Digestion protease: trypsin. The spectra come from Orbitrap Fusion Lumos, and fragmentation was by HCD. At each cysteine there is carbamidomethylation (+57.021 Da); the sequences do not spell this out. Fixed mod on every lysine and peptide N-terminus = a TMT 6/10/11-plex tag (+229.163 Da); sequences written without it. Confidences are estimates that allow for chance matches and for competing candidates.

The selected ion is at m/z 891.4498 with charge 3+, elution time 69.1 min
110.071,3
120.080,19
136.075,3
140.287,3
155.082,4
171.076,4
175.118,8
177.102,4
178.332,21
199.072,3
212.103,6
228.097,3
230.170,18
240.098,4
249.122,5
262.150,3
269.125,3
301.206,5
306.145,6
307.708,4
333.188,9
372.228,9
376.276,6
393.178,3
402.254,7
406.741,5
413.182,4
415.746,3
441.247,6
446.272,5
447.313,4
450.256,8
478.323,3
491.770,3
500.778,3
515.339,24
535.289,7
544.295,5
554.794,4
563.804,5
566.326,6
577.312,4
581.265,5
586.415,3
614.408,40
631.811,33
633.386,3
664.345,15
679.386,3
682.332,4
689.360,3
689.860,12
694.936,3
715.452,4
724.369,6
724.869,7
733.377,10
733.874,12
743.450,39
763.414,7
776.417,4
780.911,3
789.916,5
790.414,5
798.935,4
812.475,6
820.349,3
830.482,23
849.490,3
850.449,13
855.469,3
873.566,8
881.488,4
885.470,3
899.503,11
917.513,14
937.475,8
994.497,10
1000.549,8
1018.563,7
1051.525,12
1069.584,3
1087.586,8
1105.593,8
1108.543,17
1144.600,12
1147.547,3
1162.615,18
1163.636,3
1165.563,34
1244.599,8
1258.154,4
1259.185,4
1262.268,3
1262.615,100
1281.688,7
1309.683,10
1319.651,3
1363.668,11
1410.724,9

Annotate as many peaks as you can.
| m/z | ion |
|---|---|
| 175.12 | y1 |
| 262.15 | y2 |
| 333.19 | y3 |
| 446.27 | y4 |
| 577.31 | y5 |
| 664.35 | y6 |
| 763.41 | y7 |
| 850.45 | y8 |
| 937.48 | y9 |
| 994.50 | y10 |
| 1051.53 | y11 |
| 1108.54 | y12 |
| 1165.56 | y13 |
| 1262.62 | y14 |
| 631.81 | y14²⁺ |
| 1363.67 | y15 |
| 682.33 | y15²⁺ |
| 301.21 | b1 |
| 402.25 | b2 |
| 515.34 | b3 |
| 614.41 | b4 |
| 743.45 | b5 |
| 830.48 | b6 |
| 917.51 | b7 |
| 1018.56 | b8 |
| 1105.59 | b9 |
| 1162.62 | b10 |
| 1309.68 | b11 |
| 1410.72 | b12 |
| 1147.55 | y13-H2O |
| 1244.60 | y14-H2O |
| 812.48 | b6-H2O |
| 899.50 | b7-H2O |
| 1000.55 | b8-H2O |
| 1087.59 | b9-H2O |
| 1144.60 | b10-H2O |
| 586.42 | a4 |
| 715.45 | a5 |
| 1281.69 | a11 |
| 155.08 | internal PG |
| 212.10 | internal PGG |
| 249.12 | internal FT |
| 269.13 | internal PGGG |
| 306.15 | internal GFT |
| 393.18 | internal TSGF |
| 120.08 | immonium F |
| 230.17 | intact tag |

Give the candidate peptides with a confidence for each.
#1 ATLVESSTSGFTPGGGGSSVSMIASR [99%]

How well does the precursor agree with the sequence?
The error is -1.9 ppm relative to the theoretical m/z of 891.4515.

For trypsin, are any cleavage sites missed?
No.

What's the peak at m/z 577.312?
The ion y5 accounts for m/z 577.312: the last 5 residues (MIASR), charge 1+.